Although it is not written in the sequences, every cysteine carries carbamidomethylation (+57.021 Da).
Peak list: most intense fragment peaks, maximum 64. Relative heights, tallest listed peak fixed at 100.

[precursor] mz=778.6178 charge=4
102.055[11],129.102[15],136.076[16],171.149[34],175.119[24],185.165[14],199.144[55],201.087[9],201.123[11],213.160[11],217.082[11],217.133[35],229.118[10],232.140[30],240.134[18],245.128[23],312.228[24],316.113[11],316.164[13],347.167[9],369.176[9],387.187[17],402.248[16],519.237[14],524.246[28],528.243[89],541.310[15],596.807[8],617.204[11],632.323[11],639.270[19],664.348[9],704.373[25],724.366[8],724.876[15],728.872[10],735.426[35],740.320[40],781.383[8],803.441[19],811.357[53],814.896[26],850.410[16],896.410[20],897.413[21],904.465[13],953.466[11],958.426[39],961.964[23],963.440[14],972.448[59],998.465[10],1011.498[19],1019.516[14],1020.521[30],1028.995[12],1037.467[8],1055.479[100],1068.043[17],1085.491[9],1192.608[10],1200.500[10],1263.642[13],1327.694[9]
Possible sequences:
* EKEPLKECTIVEGDAEDLPFATDYADR (99%)
Chemical formula: C134H207N33O50S
Theoretical neutral mass: 3110.4390 Da
Precursor error: +1.0 ppm
Intensity explained: 59%
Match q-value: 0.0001
Source protein: MPBQ/MBSQ family SAM-binding methyltransferase profile domain-containing protein (AXG93_2852s1000, A0A176WL72)
Protein positions: 191-217
Measured neutral mass: 3110.442 Da
Residues whose order the peaks leave open: E1-E3, P4-V11, G13-D14, E16-D17, Y24-D26
Annotated peaks: 102.055 -> a1 | 136.076 -> immonium Y | 175.119 -> y1 | 185.165 -> internal IV-CO | 201.087 -> internal AE | 201.123 -> internal VE-CO | 213.160 -> internal IV | 217.082 -> internal TD | 217.133 -> internal PF-CO | 229.118 -> internal VE | 240.134 -> b2-H2O | 245.128 -> internal PF | 316.113 -> internal DAE | 316.164 -> internal PFA | 369.176 -> b3-H2O | 387.187 -> b3 | 519.237 -> y9-H2O²⁺ | 524.246 -> y4 | 528.243 -> y9²⁺ | 639.270 -> y5 | 664.348 -> b11²⁺ | 728.872 -> b12²⁺ | 740.320 -> y6 | 811.357 -> y7 | 814.896 -> b14²⁺ | 850.410 -> b15²⁺ | 958.426 -> y8 | 963.440 -> b17-H2O²⁺ | 972.448 -> b17²⁺ | 1028.995 -> b18²⁺ | 1037.467 -> y9-H2O | 1055.479 -> y9 | 1327.694 -> b11

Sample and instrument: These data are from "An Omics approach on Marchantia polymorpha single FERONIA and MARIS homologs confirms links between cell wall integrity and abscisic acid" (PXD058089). Sampled organism(s): Marchantia polymorpha. Recorded for this sample: run type: fraction series; material: thallus with rhizoids; pooled conditions: Tak-1, Tak-2, Mpfer-1, Mpmri-1; extract: strong cation exchange fractionation; fraction: SCX fraction 7. Digestion: trypsin. The instrument in this experiment was Q Exactive Plus; ions were fragmented by HCD.